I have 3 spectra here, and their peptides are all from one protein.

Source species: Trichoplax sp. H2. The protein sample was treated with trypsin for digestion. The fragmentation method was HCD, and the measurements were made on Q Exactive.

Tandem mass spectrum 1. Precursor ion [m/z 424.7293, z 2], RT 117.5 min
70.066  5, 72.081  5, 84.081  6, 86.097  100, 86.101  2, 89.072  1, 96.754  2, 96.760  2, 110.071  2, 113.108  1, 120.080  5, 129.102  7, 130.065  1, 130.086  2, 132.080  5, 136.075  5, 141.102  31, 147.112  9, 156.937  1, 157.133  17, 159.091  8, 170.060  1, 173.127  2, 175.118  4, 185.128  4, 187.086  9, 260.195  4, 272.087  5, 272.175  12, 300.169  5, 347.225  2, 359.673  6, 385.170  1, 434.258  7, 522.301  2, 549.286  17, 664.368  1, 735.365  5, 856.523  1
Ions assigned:
y1 147.112
y2 260.195
y3 347.225
y4 434.258
y5 549.286
y6 735.365
b2 300.169
y1-H2O 129.102
y1-NH3 130.086
y6-NH3(2+) 359.673
a2 272.175
imm(K-NH3) 84.081
imm(L/I) 86.097
imm(W) 159.091
Match: LWDSSLK
Match probability: 99%
Competing matches: none found

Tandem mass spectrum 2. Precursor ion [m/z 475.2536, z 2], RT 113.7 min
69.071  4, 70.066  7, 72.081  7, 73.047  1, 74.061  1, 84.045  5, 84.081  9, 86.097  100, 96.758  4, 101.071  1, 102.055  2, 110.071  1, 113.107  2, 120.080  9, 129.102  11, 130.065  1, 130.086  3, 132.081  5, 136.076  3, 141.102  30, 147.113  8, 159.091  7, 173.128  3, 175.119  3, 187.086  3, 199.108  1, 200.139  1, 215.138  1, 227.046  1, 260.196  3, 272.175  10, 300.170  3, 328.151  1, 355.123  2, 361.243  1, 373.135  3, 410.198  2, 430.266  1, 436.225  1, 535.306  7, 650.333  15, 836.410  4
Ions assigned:
y1 147.113
y2 260.196
y3 361.243
y5 535.306
y6 650.333
y7 836.410
b2 300.170
y1-H2O 129.102
y1-NH3 130.086
y4-H2O 430.266
y7-NH3(2+) 410.198
a2 272.175
internal TL 215.138
imm(T) 74.061
imm(K-NH3) 84.081
imm(L/I) 86.097
imm(W) 159.091
Match: IWDSSTLK
Match probability: 99%
Competing matches: none found

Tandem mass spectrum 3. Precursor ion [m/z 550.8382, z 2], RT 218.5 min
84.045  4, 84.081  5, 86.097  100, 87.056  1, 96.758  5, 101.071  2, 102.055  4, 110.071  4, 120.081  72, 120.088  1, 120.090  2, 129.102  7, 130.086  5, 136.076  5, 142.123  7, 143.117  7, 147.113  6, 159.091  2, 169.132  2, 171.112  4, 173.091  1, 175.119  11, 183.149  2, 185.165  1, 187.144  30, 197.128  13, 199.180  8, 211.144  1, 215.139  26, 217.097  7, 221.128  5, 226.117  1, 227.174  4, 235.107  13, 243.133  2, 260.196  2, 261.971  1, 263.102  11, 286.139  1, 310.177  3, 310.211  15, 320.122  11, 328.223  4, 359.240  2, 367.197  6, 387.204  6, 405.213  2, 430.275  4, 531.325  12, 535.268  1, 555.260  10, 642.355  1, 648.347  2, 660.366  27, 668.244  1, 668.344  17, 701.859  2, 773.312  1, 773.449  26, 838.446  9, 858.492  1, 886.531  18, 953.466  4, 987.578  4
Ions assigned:
y1 175.119
y3 359.240
y4 430.275
y5 531.325
y6 660.366
y7 773.449
y8 886.531
y9 987.578
b2 215.139
b3 328.223
y6-H2O 642.355
b2-H2O 197.128
b3-H2O 310.211
a2 187.144
internal TA 173.091
internal IL-CO 199.180
internal IL 227.174
internal LE 243.133
imm(E-H2O) 84.045
imm(L/I) 86.097
imm(E) 102.055
Match: ITILETALAR
Match probability: 99%
Competing matches: none found
Probably mixed in: FDGILGMGYK [z=2] - y1 147.113, b2 263.102, y2 310.177, b3 320.122, y3 367.197, y5 555.260, y6 668.344, y8 838.446

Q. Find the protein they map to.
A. Uncharacterized protein (TRIADDRAFT_63428, B3SAR2, Trichoplax adhaerens).

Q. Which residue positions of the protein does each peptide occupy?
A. ITILETALAR (41-50), IWDSSTLK (212-219), LWDSSLK (392-398).

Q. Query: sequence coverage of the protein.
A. 25 of 735 residues (3%).